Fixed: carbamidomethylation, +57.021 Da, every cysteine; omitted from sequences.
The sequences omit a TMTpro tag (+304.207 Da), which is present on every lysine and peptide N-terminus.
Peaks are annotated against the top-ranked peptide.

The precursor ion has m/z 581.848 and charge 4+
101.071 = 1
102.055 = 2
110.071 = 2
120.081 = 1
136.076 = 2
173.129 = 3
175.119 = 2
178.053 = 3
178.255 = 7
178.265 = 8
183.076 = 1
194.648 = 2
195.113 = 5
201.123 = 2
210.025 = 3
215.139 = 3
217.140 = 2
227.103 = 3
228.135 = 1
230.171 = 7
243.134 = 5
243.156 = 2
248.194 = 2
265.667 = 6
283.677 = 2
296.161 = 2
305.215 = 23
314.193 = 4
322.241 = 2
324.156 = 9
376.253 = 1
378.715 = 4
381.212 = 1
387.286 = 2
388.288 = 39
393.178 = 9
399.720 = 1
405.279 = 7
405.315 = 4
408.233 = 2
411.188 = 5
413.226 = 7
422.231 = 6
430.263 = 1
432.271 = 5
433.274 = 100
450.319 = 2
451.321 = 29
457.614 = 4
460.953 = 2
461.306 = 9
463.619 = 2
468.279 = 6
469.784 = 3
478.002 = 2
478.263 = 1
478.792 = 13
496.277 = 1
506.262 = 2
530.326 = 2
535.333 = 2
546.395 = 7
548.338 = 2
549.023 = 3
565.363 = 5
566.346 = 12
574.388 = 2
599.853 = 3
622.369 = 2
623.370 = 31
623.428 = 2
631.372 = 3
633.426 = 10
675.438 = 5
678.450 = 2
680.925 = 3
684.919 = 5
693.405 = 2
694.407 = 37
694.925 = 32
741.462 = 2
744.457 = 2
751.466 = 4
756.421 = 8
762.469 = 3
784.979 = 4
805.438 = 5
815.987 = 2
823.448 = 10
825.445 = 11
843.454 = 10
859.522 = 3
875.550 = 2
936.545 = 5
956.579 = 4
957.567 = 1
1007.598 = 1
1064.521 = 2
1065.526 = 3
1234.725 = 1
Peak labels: y1 +K at 451.321; y2 +D at 566.346; y2^2 at 283.677; y3 +G at 623.370; y4 +A at 694.407; y5 +E at 823.448; y7^2 +KL at 684.919; y8^2 +L at 741.462; y9^2 +S at 784.979; y12^3 +PPE at 631.372; b1 +Q at 433.274; b2 +P at 530.326; b4 +PE at 756.421; b5 +S at 843.454; b7^2 +LK at 694.925; b8^2 +L at 751.466; b9^2 +E at 815.987; y2-H2O at 548.338; y5-H2O at 805.438; b5-H2O at 825.445; a1 at 405.279; internal SL-CO at 173.129; internal PP at 195.113; internal SL at 201.123; internal LE-CO at 215.139; internal PE at 227.103; internal LE at 243.134; internal PPE at 324.156; internal PPES at 411.188; internal LK at 546.395; internal SLK at 633.426; internal KLE at 675.438; internal ESLK at 762.469; internal PESLK at 859.522; internal PPESLK at 956.579; immonium Q at 101.071; immonium E at 102.055; intact tag at 305.215
Likeliest peptide: QPPESLKLEAGDK
Confidence in the match: 99%
Also possible: none close
Modifications: only the fixed ones
Cleavages seen: 11 of 12
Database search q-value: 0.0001
Species: Mus musculus
Stretches of unproven order: P3-E4

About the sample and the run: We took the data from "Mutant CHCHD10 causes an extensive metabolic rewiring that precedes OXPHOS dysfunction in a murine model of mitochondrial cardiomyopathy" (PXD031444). Sample species: Mus musculus. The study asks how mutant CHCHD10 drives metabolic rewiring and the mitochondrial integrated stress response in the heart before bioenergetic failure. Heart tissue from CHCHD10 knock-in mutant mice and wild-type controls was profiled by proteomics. Sample details: material: heart. The protease here was trypsin. Note that the data were acquired on Orbitrap Fusion Lumos with HCD fragmentation.